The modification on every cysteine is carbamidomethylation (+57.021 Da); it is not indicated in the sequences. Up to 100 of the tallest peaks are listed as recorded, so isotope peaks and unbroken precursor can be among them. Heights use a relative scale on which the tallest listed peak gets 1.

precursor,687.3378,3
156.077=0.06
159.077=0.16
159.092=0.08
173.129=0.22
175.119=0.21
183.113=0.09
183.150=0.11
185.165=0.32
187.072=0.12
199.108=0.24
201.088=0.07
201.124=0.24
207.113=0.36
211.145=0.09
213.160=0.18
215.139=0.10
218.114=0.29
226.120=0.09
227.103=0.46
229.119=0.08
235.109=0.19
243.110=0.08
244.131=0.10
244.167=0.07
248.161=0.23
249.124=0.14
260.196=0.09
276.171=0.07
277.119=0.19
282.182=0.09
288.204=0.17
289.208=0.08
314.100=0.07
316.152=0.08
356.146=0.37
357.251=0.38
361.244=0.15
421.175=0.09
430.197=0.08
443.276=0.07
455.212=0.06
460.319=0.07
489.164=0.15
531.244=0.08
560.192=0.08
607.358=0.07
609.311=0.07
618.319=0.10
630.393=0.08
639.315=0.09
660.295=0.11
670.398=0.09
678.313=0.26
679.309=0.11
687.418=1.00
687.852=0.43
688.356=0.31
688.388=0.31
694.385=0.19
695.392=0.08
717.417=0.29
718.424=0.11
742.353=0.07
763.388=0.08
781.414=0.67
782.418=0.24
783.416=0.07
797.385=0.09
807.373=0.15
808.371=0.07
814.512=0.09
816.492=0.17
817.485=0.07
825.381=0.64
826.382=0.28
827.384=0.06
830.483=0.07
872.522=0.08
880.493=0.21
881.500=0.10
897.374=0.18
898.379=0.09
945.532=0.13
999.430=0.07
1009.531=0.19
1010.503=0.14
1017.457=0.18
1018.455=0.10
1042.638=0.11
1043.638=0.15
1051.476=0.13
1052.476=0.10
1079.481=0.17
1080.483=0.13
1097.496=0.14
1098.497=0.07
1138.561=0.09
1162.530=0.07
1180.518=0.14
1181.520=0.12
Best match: GEDKTFFPEEVSSM(ox)VLTK
Probability correct: 0.99
Precursor mass error: +4.7 ppm | Intensity explained: 40% | Observed mass: 2058.992 Da | Order taken from the database: G1-E2, D3-K4, T17-K18
Fragment matches:
- y(2), 248.161
- y(3), 361.244
- y(4), 460.319
- y(5), 607.358
- y(6), 694.385
- y(7), 781.414
- y(8), 880.493
- y(9), 1009.531
- y(10), 1138.561
- y(11)++, 618.319
- b(2), 187.072
- b(4), 430.197
- b(5), 531.244
- b(6), 678.313
- b(7), 825.381
- b(9), 1051.476
- b(10), 1180.518
- y(7)-CH4SO, 717.417
- y(8)-CH4SO, 816.492
- y(9)-CH4SO, 945.532
- y(11)-H2O++, 609.311
- b(6)-H2O, 660.295
- b(7)-H2O, 807.373
- b(10)-H2O, 1162.530
- a(2), 159.077
- a(7), 797.385
- internal EVS, 316.152
- internal PEE, 356.146
- internal VSSM(ox), 421.175
- y(6) 13C, 695.392
- y(7)-CH4SO 13C, 718.424
- y(7) 13C, 782.418
- y(7) 13C2, 783.416
- b(7)-H2O 13C, 808.371
- b(7) 13C, 826.382
- b(7) 13C2, 827.384
- y(8) 13C, 881.500
- b(9) 13C, 1052.476
- b(10) 13C, 1181.520

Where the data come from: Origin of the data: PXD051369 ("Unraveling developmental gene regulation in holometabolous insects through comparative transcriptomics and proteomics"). Sample species: Bombyx mori. Digestion of the proteins employed trypsin. These are HCD spectra acquired on Orbitrap Exploris 480.